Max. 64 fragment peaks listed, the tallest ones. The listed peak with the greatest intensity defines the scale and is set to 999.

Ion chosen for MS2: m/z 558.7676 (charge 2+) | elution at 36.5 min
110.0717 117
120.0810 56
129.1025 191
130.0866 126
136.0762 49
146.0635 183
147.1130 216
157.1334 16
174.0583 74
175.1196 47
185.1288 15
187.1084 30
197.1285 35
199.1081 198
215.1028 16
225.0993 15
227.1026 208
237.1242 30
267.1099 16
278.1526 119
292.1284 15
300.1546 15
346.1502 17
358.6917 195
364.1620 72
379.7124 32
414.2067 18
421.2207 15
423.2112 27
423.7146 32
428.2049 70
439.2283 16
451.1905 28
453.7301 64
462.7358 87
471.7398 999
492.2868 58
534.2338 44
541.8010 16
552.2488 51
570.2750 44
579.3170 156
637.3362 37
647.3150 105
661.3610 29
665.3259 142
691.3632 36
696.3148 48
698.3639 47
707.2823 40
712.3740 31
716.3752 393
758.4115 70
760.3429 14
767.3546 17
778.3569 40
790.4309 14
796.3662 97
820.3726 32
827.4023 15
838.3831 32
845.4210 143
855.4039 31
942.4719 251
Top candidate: (+43.01)-MPEHSTLMK (90%)
Modified residues: carbamylation on the N-terminus
Formula: C46H77N13O15S2
Calculated monoisotopic mass: 1115.5104 Da
Share of listed intensity explained: 70%
Cleavages seen: 7 of 8
Protein: Cyclin-dependent kinase 8 (CDK8, P49336)
Protein positions: 273-281
Organism: Homo sapiens
Neutral mass: 1115.521 Da
Explained peaks:
110.0717 117 Imm-H
120.0810 56 ?
129.1025 191 y1-H2O
130.0866 126 y1-NH3
136.0762 49 ?
146.0635 183 ?
147.1130 216 y1
157.1334 16 ?
174.0583 74 ?
175.1196 47 ?
185.1288 15 ?
187.1084 30 ?
197.1285 35 ?
199.1081 198 internal PE-CO
215.1028 16 ?
225.0993 15 internal HS
227.1026 208 internal PE
237.1242 30 ?
267.1099 16 internal EH
278.1526 119 y2
292.1284 15 ?
300.1546 15 ?
346.1502 17 internal PEH-H2O
358.6917 195 y6++
364.1620 72 internal PEH
379.7124 32 ?
414.2067 18 y7-H2O++
421.2207 15 ?
423.2112 27 y7++
423.7146 32 ?
428.2049 70 ?
439.2283 16 internal HSTL
451.1905 28 internal PEHS
453.7301 64 ?
462.7358 87 y8-H2O++
471.7398 999 y8++
492.2868 58 y4
534.2338 44 ?
541.8010 16 ?
552.2488 51 ?
570.2750 44 ?
579.3170 156 y5
637.3362 37 ?
647.3150 105 ?
661.3610 29 ?
665.3259 142 internal PEHSTL
691.3632 36 ?
696.3148 48 ?
698.3639 47 y6-H2O
707.2823 40 ?
712.3740 31 ?
716.3752 393 y6
758.4115 70 ?
760.3429 14 ?
767.3546 17 ?
778.3569 40 ?
790.4309 14 ?
796.3662 97 ?
820.3726 32 ?
827.4023 15 y7-H2O
838.3831 32 ?
845.4210 143 y7
855.4039 31 ?
942.4719 251 y8

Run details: The biological material was derived from Homo sapiens. Proteolysis was carried out with trypsin. Fragmentation was carried out by HCD.